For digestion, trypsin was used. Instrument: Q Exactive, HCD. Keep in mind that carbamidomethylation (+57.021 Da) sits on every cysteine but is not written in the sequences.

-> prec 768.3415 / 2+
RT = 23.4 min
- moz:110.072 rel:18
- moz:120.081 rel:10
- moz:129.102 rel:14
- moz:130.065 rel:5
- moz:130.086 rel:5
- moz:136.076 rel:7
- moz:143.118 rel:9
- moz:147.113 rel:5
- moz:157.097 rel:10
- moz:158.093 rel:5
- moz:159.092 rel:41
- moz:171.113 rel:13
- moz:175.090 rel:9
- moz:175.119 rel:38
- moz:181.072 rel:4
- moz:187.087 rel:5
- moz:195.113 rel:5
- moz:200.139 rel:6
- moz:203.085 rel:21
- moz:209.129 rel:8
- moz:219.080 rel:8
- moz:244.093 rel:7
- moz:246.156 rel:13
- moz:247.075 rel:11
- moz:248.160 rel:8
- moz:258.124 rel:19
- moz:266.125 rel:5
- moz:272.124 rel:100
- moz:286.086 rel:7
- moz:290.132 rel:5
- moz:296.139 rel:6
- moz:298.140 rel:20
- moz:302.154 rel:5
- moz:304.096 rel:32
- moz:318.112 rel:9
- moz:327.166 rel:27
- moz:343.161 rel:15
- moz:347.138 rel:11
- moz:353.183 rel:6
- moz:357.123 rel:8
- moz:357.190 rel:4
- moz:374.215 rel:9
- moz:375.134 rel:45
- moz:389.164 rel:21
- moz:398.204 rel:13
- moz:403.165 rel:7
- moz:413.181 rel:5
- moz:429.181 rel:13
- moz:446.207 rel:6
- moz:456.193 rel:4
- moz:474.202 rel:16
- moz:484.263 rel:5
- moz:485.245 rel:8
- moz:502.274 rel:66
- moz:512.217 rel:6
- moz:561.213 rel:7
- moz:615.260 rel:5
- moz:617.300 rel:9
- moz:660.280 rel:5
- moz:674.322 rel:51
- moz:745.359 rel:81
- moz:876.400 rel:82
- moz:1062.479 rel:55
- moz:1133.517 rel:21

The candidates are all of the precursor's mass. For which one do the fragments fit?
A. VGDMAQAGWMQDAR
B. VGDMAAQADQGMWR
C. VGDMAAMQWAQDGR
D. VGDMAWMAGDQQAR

D, VGDMAWMAGDQQAR. Matched ions (b and y): 8 for A, 7 for B, 7 for C and 15 for D.

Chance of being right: 0.99
Marked peaks:
129.102 a2
157.097 b2
158.093 y1-17
159.092 immonium W
175.090 int MA-28
175.119 y1
203.085 int MA
219.080 int DM-28
244.093 int DQ
246.156 y2
247.075 int DM
258.124 int AW
272.124 b3
304.096 int GDM
318.112 int DMA
357.190 y3-17
374.215 y3
375.134 int GDMA
389.164 int MAW
403.165 b4
446.207 a5
456.193 b5-18
474.202 b5
484.263 y4-18
485.245 y4-17
502.274 y4
617.300 y5
660.280 b6
674.322 y6
745.359 y7
876.400 y8
1062.479 y9
1133.517 y10